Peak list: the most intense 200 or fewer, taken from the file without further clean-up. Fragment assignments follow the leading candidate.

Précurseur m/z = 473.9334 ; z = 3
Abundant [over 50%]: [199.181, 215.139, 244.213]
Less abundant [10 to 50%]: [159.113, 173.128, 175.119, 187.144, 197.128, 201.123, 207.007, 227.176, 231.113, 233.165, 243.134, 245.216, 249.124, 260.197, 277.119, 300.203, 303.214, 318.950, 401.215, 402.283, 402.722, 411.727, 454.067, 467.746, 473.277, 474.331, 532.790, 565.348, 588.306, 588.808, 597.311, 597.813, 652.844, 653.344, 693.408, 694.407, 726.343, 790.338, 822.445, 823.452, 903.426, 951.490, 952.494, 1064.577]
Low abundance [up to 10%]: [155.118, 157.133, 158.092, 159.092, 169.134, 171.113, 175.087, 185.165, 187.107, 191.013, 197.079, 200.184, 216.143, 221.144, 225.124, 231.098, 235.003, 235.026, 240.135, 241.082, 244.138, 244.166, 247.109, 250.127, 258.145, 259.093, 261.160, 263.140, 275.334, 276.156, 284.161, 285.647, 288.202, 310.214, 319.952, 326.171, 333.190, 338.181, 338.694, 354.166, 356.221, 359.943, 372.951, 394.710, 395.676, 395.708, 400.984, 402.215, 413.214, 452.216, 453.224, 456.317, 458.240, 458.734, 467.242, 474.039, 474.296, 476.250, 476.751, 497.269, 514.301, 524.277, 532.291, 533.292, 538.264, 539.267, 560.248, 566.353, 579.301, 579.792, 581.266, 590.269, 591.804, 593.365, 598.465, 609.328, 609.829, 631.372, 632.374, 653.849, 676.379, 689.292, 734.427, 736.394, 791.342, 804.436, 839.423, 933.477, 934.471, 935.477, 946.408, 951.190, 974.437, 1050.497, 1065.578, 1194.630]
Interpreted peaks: 199.181 is a2, 951.490 is y7, 822.445 is y6, 175.119 is y1, 588.306 is y9-H2O++, 565.348 is y4, 952.494 is y7 isotope, 693.408 is y5, 532.790 is y8++, 588.808 is y9-H2O++ isotope, 303.214 is y2, 597.311 is y9++, 823.452 is y6 isotope, 597.813 is y9++ isotope, 227.176 is b2, 694.407 is y5 isotope, 1064.577 is y8, 402.283 is y3, 402.722 is y6-H2O++, 411.727 is y6++, 200.184 is a2 isotope, 1065.578 is y8 isotope, 158.092 is y1-NH3, 476.250 is y7++, 356.221 is b3, 467.242 is y7-H2O++, 476.751 is y7++ isotope, 934.471 is y7-NH3, 533.292 is y8++ isotope, 676.379 is y5-NH3, 338.694 is y5-NH3++, 933.477 is y7-H2O, 804.436 is y6-H2O, 566.353 is y4 isotope, 524.277 is y8-NH3++, 935.477 is y7-NH3 isotope
Assignment: LIELEEQYVKR (prob. 99%)
Formula: C64H106N16O20 | Monoisotopic mass: 1418.7769 Da | Mass error: +1.0 ppm | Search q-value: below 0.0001 | Protein match: T-complex protein 1 subunit gamma (EHI_158250, C4M2E4) | Species: Entamoeba histolytica | Precursor neutral mass: 1418.778 Da | Residues the ladder does not order: none

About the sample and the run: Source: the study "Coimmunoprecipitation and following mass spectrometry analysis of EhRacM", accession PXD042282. Source organism: Entamoeba histolytica HM-1:IMSS. Conditions of this sample: strain: HM-1:IMSS; material: trophozoites; genotype: HA-EhRacM overexpression; treatment: DSP crosslinking; medium: BIS medium; extract: anti-HA co-immunoprecipitation eluate. The proteins had been digested by trypsin. Data were collected on Orbitrap Fusion Lumos.